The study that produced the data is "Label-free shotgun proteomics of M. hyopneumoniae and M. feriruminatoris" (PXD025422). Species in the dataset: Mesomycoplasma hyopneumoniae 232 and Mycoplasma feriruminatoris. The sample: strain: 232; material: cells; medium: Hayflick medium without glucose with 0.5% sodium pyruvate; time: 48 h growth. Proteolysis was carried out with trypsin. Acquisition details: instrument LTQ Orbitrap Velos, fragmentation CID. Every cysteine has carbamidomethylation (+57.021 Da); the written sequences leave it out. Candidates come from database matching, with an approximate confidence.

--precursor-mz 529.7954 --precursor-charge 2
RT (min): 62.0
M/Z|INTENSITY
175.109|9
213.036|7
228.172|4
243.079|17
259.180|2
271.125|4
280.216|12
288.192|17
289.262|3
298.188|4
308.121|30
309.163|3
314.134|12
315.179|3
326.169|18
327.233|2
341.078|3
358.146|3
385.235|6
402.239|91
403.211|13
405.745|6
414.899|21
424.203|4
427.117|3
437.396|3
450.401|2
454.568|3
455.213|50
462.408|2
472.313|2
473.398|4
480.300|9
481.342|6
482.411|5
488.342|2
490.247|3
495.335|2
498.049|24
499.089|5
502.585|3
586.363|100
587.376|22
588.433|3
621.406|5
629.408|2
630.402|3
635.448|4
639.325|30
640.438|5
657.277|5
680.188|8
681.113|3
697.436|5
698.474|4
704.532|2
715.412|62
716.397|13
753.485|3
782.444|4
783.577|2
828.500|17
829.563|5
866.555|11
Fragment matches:
288.192	y2 +IR
402.239	y3 +N
586.363	y5 +AL
715.412	y6 +E
828.500	y7 +I
385.235	y3-NH3
405.745	y7-H2O++
326.169	b3-H2O
455.213	b4-H2O
639.325	b6-H2O
Proposed peptide: ETIEALNIR
Est. probability: 0.99
Alternative assignments: -
Formula: C45H79N13O16 | Calculated monoisotopic mass: 1057.5768 Da | Mass error: -0.5 ppm | Explained intensity: 54% | Cleavages seen: 5 of 8 | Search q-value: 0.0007 | Source protein: Small ribosomal subunit protein uS15 (rpsO, P0C0K0) | Residues: 79-87 | Observed mass: 1057.576 Da | Order not shown by the fragments: E1-T2, A5-L6, I8-R9